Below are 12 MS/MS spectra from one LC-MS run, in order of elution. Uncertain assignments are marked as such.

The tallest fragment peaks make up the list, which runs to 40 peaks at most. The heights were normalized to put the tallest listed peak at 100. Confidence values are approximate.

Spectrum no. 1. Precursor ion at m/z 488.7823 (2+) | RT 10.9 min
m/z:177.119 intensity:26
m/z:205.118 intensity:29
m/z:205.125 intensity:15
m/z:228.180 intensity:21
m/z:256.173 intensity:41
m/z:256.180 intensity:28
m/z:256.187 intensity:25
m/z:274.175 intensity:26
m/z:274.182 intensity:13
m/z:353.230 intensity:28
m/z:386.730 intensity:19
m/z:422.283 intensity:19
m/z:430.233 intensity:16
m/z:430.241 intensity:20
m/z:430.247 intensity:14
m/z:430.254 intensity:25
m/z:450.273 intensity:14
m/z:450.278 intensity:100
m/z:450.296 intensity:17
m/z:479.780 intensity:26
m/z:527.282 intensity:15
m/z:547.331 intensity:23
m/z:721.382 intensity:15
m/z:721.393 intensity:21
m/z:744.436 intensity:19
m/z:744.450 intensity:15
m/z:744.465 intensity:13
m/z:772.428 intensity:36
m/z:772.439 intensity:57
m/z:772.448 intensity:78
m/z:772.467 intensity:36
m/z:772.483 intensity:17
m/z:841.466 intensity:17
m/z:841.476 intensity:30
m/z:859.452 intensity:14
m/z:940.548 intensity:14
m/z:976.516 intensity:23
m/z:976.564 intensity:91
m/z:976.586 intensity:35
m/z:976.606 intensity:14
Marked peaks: 205.12 -> y2 +SV | 430.23 -> y4 +PQ | 527.28 -> y5 +P | 721.39 -> y7 +PP | 256.18 -> b2 +RV | 353.23 -> b3 +P | 450.28 -> b4 +P | 547.33 -> b5 +P | 274.18 -> b5²⁺ | 772.45 -> b7 +PQ | 386.73 -> b7²⁺ | 430.24 -> b8²⁺ +S | 841.47 -> b8-H2O | 228.18 -> a2 | 744.45 -> a7 | 479.78 -> p-H2O²⁺ | 976.56 -> p
Suggested sequence: RVPPPPQSV
Probability correct: 0.90
Also possible: n/a
Elemental formula: C44H73N13O12
Intensity explained: 52%
Bond coverage: 6 of 8
Taxon: Homo sapiens

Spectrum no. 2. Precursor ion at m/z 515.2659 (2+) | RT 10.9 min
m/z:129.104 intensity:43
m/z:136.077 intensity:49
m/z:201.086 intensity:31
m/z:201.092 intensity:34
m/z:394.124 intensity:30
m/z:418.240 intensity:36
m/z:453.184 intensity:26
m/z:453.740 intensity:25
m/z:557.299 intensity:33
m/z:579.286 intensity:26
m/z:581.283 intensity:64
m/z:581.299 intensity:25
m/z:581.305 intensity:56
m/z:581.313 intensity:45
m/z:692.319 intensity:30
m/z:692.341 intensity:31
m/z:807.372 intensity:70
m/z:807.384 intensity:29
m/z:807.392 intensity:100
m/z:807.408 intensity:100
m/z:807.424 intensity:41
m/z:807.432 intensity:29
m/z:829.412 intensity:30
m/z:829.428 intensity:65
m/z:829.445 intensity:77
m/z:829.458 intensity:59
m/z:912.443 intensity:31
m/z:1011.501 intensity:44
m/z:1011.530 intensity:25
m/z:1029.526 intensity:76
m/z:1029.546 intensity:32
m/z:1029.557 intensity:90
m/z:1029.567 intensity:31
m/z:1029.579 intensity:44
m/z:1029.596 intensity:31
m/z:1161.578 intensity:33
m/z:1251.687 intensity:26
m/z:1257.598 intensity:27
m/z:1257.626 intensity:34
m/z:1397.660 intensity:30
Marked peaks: 829.45 -> y7 | 201.09 -> b2 +AE | 557.30 -> b5 +TVR | 912.44 -> b8 +PEE | 1029.53 -> p
Suggested sequence: AETVRPEEV
Probability correct: 0.40
Also possible: n/a

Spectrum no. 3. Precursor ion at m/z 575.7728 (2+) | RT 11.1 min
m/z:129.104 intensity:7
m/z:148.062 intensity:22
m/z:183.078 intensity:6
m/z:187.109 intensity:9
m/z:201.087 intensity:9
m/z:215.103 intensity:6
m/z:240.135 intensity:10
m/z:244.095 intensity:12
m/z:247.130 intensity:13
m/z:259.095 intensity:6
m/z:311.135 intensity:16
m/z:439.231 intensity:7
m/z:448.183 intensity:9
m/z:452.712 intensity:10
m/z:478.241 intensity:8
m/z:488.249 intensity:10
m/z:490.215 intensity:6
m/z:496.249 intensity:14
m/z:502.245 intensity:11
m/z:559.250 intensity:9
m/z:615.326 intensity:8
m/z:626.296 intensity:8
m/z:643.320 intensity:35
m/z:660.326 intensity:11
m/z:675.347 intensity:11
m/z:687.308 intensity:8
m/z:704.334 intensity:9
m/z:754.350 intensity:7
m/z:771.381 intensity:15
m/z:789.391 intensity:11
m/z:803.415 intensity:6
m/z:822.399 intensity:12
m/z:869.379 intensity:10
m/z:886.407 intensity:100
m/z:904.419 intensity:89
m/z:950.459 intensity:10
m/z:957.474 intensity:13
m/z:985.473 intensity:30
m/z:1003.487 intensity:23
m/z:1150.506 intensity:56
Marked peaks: 148.06 -> y1 +E | 247.13 -> y2 +V | 490.22 -> y4 +QD | 822.40 -> y7 +KGF | 950.46 -> y8 +Q | 201.09 -> b2 +EA | 789.39 -> b7 | 904.42 -> b8 +D | 452.71 -> b8²⁺ | 1003.49 -> b9 +V | 502.25 -> b9²⁺ | 183.08 -> b2-H2O | 311.14 -> b3-H2O | 439.23 -> b4-H2O | 496.25 -> b5-H2O | 643.32 -> b6-H2O | 771.38 -> b7-H2O | 886.41 -> b8-H2O | 985.47 -> b9-H2O | 187.11 -> internal DV-CO | 215.10 -> internal DV | 244.10 -> internal QD | 448.18 -> internal GFQD
Suggested sequence: EAQKGFQDVE
Probability correct: 0.98
Also possible: n/a
Elemental formula: C49H75N13O19
Intensity explained: 71%
Bond coverage: 6 of 9
Taxon: Homo sapiens

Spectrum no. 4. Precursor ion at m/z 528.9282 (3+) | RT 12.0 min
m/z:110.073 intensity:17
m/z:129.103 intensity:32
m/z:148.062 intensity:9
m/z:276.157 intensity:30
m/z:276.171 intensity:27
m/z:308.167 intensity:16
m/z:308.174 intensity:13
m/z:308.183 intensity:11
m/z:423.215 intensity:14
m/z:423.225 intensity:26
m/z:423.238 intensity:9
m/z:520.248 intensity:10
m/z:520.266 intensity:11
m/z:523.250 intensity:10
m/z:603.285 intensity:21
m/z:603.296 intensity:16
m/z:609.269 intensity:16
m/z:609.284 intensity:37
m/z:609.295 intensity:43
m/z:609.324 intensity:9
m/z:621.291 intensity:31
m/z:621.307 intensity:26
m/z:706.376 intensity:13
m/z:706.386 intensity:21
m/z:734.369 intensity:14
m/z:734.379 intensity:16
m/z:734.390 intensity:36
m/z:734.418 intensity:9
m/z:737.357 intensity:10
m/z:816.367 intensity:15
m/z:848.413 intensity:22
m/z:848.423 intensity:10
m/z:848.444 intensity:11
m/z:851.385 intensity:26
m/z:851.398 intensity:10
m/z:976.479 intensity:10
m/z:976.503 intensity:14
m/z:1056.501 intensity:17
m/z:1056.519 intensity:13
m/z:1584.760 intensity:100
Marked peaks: 148.06 -> y1 +E | 276.16 -> y2 +K | 423.23 -> y3 +F | 609.28 -> y5 +GE | 737.36 -> y6 +Q | 851.39 -> y7 +N | 308.17 -> b3 +LGH | 520.25 -> b5 +PD | 621.31 -> b6 +T | 734.38 -> b7 +L | 848.42 -> b8 +N | 976.48 -> b9 +Q | 603.29 -> b6-H2O | 706.39 -> a7 | 523.25 -> p-NH3³⁺ | 1584.76 -> p | 110.07 -> imm. H
Suggested sequence: LGHPDTLNQGEFKE
Probability correct: 0.99
Also possible: n/a
Elemental formula: C69H105N19O24
Intensity explained: 49%
Bond coverage: 9 of 13
Taxon: Homo sapiens

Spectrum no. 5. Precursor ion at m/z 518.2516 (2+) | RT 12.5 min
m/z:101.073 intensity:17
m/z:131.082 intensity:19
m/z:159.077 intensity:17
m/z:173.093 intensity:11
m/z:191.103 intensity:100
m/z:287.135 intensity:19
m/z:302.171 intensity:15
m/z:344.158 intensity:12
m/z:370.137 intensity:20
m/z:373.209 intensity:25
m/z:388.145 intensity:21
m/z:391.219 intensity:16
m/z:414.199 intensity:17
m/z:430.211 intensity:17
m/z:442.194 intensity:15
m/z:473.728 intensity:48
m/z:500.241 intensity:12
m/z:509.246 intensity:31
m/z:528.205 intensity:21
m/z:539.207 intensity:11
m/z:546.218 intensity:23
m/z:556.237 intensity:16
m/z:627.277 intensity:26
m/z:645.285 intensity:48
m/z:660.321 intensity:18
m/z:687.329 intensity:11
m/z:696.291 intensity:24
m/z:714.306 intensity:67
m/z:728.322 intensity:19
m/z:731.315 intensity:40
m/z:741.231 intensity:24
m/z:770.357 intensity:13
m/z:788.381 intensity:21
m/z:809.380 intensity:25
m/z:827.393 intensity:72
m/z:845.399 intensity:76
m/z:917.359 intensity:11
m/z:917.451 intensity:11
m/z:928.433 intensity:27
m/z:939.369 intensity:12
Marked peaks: 191.10 -> y2 +TA | 391.22 -> y4 +SL | 159.08 -> b2 +SA | 287.14 -> b3 +Q | 344.16 -> b4 +G | 546.22 -> b6 +SD | 645.29 -> b7 +V | 845.40 -> b9 +SL | 173.09 -> y2-H2O | 373.21 -> y4-H2O | 528.21 -> b6-H2O | 627.28 -> b7-H2O | 714.31 -> b8-H2O | 827.39 -> b9-H2O | 928.43 -> b10-H2O | 131.08 -> a2 | 509.25 -> p-H2O²⁺ | 302.17 -> internal SLT | 388.15 -> internal QGSD
Suggested sequence: SAQGSDVSLTA
Probability correct: 0.98
Also possible: n/a
Elemental formula: C41H70N12O19
Intensity explained: 62%
Bond coverage: 6 of 10

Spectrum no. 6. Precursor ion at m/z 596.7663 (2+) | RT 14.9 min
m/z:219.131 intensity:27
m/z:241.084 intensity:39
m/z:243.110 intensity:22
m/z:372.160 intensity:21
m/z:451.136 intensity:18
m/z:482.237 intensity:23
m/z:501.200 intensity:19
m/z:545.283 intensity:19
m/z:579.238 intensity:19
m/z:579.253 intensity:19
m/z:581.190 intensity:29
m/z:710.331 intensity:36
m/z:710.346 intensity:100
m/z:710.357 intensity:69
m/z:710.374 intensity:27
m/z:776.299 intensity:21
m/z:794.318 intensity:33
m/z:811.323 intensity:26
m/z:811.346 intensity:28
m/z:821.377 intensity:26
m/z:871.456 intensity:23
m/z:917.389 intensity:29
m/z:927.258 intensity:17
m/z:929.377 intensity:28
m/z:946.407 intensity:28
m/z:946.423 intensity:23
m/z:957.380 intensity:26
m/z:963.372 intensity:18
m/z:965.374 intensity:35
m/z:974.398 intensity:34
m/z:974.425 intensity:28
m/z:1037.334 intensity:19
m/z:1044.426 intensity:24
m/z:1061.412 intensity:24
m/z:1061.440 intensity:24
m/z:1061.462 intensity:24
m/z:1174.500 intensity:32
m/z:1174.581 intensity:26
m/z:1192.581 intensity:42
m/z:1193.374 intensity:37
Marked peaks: 219.13 -> y2 +SL | 710.35 -> y6 | 241.08 -> b2 +[Gln->pyro-Glu]-QE | 811.32 -> b7 | 974.40 -> b8 +Y | 1061.44 -> b9 +S | 821.38 -> y7-NH3 | 581.19 -> b5-NH3 | 794.32 -> b7-NH3 | 957.38 -> b8-NH3 | 946.41 -> a8
Suggested sequence: [Gln->pyro-Glu]-QENQDGRYSL
Probability correct: 0.70
Also possible: n/a

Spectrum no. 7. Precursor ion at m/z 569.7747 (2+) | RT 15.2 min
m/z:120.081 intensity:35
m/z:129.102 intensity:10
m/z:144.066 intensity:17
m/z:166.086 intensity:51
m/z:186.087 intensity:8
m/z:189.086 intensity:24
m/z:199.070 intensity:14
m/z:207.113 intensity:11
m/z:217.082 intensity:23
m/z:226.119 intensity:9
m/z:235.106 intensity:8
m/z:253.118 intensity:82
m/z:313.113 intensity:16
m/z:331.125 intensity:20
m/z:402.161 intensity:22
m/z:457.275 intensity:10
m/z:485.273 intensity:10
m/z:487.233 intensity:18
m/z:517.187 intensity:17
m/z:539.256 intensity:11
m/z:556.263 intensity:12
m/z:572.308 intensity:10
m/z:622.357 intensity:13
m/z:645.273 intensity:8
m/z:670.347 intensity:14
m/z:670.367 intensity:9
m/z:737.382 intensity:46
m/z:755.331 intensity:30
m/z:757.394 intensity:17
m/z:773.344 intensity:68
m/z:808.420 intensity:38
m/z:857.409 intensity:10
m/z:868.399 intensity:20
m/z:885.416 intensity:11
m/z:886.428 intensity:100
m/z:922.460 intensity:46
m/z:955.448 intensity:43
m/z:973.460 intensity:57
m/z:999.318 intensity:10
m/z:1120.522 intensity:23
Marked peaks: 166.09 -> y1 +F | 253.12 -> y2 +S | 622.36 -> y5 +KQL | 737.38 -> y6 +D | 808.42 -> y7 +A | 922.46 -> y8 +N | 217.08 -> b2 +DT | 331.13 -> b3 +N | 402.16 -> b4 +A | 517.19 -> b5 +D | 773.34 -> b7 +KQ | 886.43 -> b8 +L | 973.46 -> b9 +S | 487.23 -> b9²⁺ | 235.11 -> y2-H2O | 199.07 -> b2-H2O | 313.11 -> b3-H2O | 755.33 -> b7-H2O | 955.45 -> b9-H2O | 189.09 -> a2 | 186.09 -> internal NA | 457.28 -> internal KQLS | 485.27 -> internal DKQL | 120.08 -> imm. F
Suggested sequence: DTNADKQLSF
Probability correct: 0.99
Also possible: n/a
Elemental formula: C48H75N13O19
Intensity explained: 80%
Bond coverage: 7 of 9
Taxon: Homo sapiens

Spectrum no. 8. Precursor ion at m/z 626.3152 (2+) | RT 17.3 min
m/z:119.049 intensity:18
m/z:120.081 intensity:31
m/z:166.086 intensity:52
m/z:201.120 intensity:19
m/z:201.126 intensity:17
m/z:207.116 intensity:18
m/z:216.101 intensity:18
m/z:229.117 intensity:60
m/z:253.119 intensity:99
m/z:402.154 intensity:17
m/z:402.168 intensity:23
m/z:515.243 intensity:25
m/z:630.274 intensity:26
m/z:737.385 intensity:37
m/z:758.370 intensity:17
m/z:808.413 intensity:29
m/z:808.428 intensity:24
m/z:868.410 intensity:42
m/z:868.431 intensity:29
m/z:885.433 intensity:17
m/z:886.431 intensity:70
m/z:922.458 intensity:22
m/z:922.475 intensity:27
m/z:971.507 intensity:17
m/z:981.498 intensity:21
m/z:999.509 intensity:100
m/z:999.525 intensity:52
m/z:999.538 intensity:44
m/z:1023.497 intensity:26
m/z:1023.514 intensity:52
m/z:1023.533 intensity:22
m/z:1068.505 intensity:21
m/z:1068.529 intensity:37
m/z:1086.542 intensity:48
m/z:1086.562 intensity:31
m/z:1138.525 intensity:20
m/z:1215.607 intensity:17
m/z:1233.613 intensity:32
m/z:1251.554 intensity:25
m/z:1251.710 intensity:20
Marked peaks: 166.09 -> y1 +F | 253.12 -> y2 +S | 737.39 -> y6 | 808.41 -> y7 +A | 922.46 -> y8 +N | 1023.51 -> y9 +T | 1138.53 -> y10 +D | 229.12 -> b2 +LD | 515.24 -> b5 +TNA | 630.27 -> b6 +D | 758.37 -> b7 +K | 886.43 -> b8 +Q | 999.51 -> b9 +L | 1086.54 -> b10 +S | 868.41 -> b8-H2O | 981.50 -> b9-H2O | 1068.53 -> b10-H2O | 201.13 -> a2 | 120.08 -> imm. F
Suggested sequence: LDTNADKQLSF
Probability correct: 0.99
Also possible: n/a
Elemental formula: C54H86N14O20
Intensity explained: 61%
Bond coverage: 10 of 10
Taxon: Homo sapiens

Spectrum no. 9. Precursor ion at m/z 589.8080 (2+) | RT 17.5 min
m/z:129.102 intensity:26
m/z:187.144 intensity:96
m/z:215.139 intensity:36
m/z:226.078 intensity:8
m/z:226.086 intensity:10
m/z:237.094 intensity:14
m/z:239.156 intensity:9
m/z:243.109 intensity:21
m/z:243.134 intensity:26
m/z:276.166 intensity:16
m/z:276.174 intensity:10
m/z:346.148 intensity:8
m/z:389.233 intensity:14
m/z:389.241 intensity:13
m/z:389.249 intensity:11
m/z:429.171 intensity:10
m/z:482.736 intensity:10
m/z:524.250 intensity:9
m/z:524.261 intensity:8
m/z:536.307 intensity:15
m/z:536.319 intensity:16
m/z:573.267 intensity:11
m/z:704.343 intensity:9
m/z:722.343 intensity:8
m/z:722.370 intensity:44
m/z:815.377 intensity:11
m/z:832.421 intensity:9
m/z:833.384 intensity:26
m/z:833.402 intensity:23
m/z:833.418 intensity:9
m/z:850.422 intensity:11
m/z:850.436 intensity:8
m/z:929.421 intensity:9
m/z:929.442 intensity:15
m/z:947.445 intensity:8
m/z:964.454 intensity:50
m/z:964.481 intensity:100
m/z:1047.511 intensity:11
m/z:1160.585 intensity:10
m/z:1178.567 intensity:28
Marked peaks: 389.24 -> y3 +KEL | 536.31 -> y4 +F | 722.37 -> y6 +GE | 850.44 -> y7 +Q | 964.48 -> y8 +N | 482.74 -> y8²⁺ | 215.14 -> b2 +TL | 1047.51 -> b9 | 524.26 -> b9²⁺ | 243.13 -> y2-H2O | 832.42 -> y7-H2O | 833.40 -> y7-NH3 | 947.45 -> y8-NH3 | 187.14 -> a2 | 243.11 -> internal NQ | 429.17 -> internal NQGE | 833.42 -> y7-H2O+i
Suggested sequence: TLNQGEFKEL
Probability correct: 0.98
Also possible: n/a
Elemental formula: C52H83N13O18
Intensity explained: 57%
Bond coverage: 6 of 9
Taxon: Homo sapiens

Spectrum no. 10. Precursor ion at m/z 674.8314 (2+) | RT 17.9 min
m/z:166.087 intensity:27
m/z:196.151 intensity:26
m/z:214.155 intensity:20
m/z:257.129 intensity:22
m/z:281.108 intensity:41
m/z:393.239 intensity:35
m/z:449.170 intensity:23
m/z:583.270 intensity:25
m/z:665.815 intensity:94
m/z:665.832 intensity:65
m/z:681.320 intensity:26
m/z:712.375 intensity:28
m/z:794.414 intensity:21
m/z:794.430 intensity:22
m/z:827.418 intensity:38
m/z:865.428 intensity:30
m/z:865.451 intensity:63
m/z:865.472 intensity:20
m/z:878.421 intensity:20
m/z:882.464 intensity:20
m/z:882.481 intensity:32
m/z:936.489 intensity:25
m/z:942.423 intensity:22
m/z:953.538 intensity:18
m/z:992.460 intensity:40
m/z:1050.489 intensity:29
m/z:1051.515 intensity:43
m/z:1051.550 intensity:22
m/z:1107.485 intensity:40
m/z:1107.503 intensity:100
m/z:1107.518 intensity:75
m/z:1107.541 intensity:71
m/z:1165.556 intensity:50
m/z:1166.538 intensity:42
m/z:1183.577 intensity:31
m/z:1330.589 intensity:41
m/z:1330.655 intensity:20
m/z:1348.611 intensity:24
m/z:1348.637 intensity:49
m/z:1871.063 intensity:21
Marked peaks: 166.09 -> y1 +F | 281.11 -> y2 +D | 878.42 -> y8 | 992.46 -> y9 +N | 1107.50 -> y10 +D | 882.48 -> b8 | 1183.58 -> b11 +ADD | 449.17 -> y4-H2O | 681.32 -> b6-NH3 | 794.41 -> b7-NH3 | 865.45 -> b8-NH3 | 936.49 -> b9-NH3 | 1051.52 -> b10-NH3 | 1165.56 -> b11-H2O | 1166.54 -> b11-NH3 | 214.16 -> a2 | 665.82 -> p-H2O²⁺ | 1348.64 -> p
Suggested sequence: QIDNARLAADDF
Probability correct: 0.99
Also possible: n/a
Elemental formula: C57H89N17O21
Intensity explained: 51%
Bond coverage: 6 of 11

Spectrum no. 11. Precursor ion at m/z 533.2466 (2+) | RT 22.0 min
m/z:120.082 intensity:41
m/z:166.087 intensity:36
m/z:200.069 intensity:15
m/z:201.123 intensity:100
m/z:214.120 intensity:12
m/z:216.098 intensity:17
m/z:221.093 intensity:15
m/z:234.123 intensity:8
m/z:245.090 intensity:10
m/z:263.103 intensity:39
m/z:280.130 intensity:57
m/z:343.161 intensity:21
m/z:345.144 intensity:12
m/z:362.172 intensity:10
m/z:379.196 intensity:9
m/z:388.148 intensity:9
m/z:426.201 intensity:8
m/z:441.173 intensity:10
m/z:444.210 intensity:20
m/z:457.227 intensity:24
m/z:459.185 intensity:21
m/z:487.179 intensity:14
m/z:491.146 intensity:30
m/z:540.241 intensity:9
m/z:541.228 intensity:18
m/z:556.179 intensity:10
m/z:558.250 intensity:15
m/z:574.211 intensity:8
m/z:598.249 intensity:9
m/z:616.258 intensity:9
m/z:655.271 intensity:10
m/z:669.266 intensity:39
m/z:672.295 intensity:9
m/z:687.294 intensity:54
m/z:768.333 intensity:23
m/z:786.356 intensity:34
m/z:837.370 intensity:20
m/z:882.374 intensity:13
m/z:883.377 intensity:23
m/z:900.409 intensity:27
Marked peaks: 166.09 -> y1 +F | 280.13 -> y2 +N | 379.20 -> y3 +V | 837.37 -> y8 | 343.16 -> b3 +DIN | 444.21 -> b4 +T | 616.26 -> b6 +DG | 687.29 -> b7 +A | 786.36 -> b8 +V | 900.41 -> b9 +N | 263.10 -> y2-NH3 | 362.17 -> y3-NH3 | 426.20 -> b4-H2O | 541.23 -> b5-H2O | 598.25 -> b6-H2O | 883.38 -> b9-NH3 | 201.12 -> a2 | 214.12 -> internal VN | 216.10 -> internal NT | 388.15 -> internal NTDG | 120.08 -> imm. F
Suggested sequence: DINTDGAVNF
Probability correct: 0.99
Also possible: n/a
Elemental formula: C45H68N12O18
Intensity explained: 66%
Bond coverage: 7 of 9
Taxon: Homo sapiens

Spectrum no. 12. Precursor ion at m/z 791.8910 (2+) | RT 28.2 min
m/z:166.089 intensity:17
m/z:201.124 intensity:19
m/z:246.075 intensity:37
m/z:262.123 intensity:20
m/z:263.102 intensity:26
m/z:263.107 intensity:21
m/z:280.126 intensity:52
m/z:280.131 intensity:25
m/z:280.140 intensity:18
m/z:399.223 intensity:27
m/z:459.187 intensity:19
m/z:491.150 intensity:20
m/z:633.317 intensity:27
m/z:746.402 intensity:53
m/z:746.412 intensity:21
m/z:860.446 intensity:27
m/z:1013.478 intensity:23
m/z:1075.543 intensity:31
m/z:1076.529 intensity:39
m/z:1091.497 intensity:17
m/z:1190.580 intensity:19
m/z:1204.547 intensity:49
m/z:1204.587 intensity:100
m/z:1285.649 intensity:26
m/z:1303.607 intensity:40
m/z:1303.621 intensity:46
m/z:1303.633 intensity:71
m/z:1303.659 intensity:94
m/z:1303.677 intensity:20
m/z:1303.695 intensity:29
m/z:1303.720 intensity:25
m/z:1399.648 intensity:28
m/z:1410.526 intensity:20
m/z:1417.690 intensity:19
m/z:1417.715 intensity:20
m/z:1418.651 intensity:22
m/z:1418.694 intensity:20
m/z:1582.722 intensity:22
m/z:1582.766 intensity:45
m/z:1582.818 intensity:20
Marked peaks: 166.09 -> y1 +F | 280.13 -> y2 +N | 633.32 -> b5 | 746.41 -> b6 +I | 860.45 -> b7 +N | 1076.53 -> b9 +TD | 1204.59 -> b11 +GA | 1303.66 -> b12 +V | 1417.69 -> b13 +N | 263.10 -> y2-NH3 | 1418.69 -> y13-NH3 | 1285.65 -> b12-H2O
Suggested sequence: FKELDINTDGAVNF
Probability correct: 0.99
Also possible: n/a
Elemental formula: C71H107N17O24
Intensity explained: 35%
Bond coverage: 7 of 13
Taxon: Homo sapiens

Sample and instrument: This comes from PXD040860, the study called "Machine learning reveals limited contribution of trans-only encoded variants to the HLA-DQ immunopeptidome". The sample comes from Homo sapiens. Sample details: run type: fraction series; strain: IHW09084; material: HLA-homozygous B lymphoblastoid cells; medium: RPMI with 15% fetal bovine serum and sodium pyruvate; extract: HLA-DQ-bound peptides (SPVL3 antibody affinity eluate); fraction: RP-HPLC fraction 16. The peptides went into the measurement without being digested by a protease. Which instrument? TripleTOF 5600.